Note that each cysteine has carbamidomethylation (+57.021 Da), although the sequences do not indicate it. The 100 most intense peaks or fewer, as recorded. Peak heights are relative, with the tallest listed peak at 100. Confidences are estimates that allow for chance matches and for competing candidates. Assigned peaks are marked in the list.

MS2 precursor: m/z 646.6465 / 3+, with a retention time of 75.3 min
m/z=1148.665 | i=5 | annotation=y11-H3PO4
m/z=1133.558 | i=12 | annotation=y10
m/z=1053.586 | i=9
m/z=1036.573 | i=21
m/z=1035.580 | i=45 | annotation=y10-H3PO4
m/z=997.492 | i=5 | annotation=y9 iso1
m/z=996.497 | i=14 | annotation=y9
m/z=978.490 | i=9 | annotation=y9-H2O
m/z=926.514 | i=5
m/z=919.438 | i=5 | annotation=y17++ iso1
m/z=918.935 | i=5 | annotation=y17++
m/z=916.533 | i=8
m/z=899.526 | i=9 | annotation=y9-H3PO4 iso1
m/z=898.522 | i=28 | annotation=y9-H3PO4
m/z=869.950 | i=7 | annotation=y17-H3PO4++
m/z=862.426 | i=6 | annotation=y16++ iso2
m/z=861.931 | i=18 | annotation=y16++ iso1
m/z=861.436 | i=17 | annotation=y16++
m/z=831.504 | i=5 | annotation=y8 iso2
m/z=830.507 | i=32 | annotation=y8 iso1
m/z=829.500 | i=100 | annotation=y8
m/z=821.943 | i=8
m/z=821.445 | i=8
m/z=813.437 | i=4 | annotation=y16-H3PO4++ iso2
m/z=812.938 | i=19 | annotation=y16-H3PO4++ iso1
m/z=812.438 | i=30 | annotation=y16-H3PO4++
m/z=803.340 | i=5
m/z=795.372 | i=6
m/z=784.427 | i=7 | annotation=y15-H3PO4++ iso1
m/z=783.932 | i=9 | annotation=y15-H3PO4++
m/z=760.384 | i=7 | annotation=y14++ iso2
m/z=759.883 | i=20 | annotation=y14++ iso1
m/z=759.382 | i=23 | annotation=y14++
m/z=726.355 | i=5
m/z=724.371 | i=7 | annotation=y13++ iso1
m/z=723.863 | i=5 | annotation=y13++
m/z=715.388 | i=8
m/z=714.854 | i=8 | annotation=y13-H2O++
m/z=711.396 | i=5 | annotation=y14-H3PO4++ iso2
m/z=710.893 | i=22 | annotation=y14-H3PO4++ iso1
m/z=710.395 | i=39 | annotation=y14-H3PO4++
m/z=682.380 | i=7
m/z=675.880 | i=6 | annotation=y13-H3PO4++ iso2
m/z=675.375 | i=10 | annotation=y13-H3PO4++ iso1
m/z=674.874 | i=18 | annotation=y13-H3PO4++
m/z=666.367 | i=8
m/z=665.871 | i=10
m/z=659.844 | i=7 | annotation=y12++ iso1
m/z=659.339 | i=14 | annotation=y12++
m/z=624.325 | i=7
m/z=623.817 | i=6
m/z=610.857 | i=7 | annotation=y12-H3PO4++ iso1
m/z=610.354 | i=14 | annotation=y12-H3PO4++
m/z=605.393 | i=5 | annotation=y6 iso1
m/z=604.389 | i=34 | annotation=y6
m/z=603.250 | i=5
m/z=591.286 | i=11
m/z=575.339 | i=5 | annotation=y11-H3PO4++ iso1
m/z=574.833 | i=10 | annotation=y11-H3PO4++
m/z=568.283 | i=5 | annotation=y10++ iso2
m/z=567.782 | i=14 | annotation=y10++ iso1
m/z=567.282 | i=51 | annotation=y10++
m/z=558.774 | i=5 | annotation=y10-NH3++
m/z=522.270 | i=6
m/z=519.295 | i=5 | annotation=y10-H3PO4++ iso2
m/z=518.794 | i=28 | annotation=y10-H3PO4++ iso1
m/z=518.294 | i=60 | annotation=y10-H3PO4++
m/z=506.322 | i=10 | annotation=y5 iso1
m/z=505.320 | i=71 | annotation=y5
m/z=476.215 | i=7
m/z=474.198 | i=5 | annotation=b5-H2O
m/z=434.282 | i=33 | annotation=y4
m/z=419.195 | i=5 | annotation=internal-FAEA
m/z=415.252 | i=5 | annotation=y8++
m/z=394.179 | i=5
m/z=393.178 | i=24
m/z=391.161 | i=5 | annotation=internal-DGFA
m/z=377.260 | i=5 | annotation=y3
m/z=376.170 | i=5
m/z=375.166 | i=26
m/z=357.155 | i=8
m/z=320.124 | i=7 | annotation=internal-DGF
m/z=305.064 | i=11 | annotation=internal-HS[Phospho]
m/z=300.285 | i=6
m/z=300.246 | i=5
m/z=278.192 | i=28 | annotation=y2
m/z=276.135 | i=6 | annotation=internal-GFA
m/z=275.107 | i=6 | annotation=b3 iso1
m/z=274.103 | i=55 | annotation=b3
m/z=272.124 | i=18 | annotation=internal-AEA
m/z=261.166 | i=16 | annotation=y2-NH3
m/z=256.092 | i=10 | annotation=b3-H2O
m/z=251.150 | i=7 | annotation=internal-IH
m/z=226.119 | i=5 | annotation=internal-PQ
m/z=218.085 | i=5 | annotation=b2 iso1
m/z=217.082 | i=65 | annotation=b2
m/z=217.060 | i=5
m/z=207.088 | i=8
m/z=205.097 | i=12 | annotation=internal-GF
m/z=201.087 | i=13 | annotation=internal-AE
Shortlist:
- TDGFAEAIHS[Phospho]PQVAGVPR[Label:13C(6)]: 0.99
Chemical formula: C75[13C]6H127N24O29P
Calculated mass: 1936.9140 Da
Precursor mass error: +1.9 ppm
Share of listed intensity explained: 84%
Backbone bonds with an ion: 14 of 17
Protein: Nucleoprotein TPR (TPR, P12270)
Residues: 2146-2163
Species: Homo sapiens
Observed mass: 1936.918 Da
Stretches of unproven order: A7-I8, P11-Q12, P17-R18

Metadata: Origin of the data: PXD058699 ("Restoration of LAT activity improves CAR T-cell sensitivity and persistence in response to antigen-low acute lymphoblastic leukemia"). Sampled organism(s): Homo sapiens. Enzyme used for proteolysis: trypsin. For these measurements the instrument was Q Exactive HF-X and fragmentation was done by HCD.